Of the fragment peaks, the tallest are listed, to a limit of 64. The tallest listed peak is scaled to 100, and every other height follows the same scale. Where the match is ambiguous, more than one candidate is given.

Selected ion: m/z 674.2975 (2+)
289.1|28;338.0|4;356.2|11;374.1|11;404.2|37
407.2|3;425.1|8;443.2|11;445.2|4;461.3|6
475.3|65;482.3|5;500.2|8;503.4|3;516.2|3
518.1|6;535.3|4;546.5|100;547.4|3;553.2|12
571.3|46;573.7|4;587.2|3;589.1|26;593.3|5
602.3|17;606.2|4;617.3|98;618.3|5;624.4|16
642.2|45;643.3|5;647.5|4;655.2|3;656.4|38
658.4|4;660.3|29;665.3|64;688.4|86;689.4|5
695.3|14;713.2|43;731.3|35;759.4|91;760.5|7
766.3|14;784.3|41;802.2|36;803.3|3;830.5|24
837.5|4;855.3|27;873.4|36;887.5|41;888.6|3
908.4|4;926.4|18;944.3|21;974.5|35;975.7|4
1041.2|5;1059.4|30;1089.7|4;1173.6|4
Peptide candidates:
* GSGGDSGAAAAAADGGR: 99%
Modifications: none
Elemental formula: C50H82N20O24
Intensity explained: 88%
Cleavages seen: 12 of 16
Source protein: Major ampullate spidroin 3B variant 1 (MaSp3B1, A0A8X6WL15)
Location: 1174-1190
Protein's organism: Trichonephila clavipes
Neutral mass: 1346.580 Da
Residues whose order the peaks leave open: G1-S2, G3-D5
Fragment matches:
289.1|28 y3+;338.0|4 unknown;356.2|11 b5-H2O+;374.1|11 b5+;404.2|37 y4+
407.2|3 unknown;425.1|8 unknown;443.2|11 b6-H2O+;445.2|4 unknown;461.3|6 b6+
475.3|65 y5+;482.3|5 unknown;500.2|8 b7-H2O+;503.4|3 unknown;516.2|3 unknown
518.1|6 b7+;535.3|4 unknown;546.5|100 y6+;547.4|3 y6+ M+1;553.2|12 unknown
571.3|46 b8-H2O+;573.7|4 unknown;587.2|3 unknown;589.1|26 b8+;593.3|5 unknown
602.3|17 y15++;606.2|4 unknown;617.3|98 y7+;618.3|5 y7+ M+1;624.4|16 unknown
642.2|45 b9-H2O+;643.3|5 b9-H2O+ M+1;647.5|4 unknown;655.2|3 unknown;656.4|38 unknown
658.4|4 unknown;660.3|29 b9+;665.3|64 parent-H2O++;688.4|86 y8+;689.4|5 y8+ M+1
695.3|14 unknown;713.2|43 b10-H2O+;731.3|35 b10+;759.4|91 y9+;760.5|7 y9+ M+1
766.3|14 unknown;784.3|41 b11-H2O+;802.2|36 b11+;803.3|3 b11+ M+1;830.5|24 y10+
837.5|4 unknown;855.3|27 b12-H2O+;873.4|36 b12+;887.5|41 y11+;888.6|3 y11+ M+1
908.4|4 unknown;926.4|18 b13-H2O+;944.3|21 b13+;974.5|35 y12+;975.7|4 y12+ M+1
1041.2|5 unknown;1059.4|30 b14+;1089.7|4 unknown;1173.6|4 b16+

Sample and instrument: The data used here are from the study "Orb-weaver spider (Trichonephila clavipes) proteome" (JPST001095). Source organism: Trichonephila clavipes. The sample: material: dragline silk. The peptides come from proteins digested with trypsin. Acquired on LTQ Orbitrap. The fragment scans are low resolution (about ±0.5 m/z).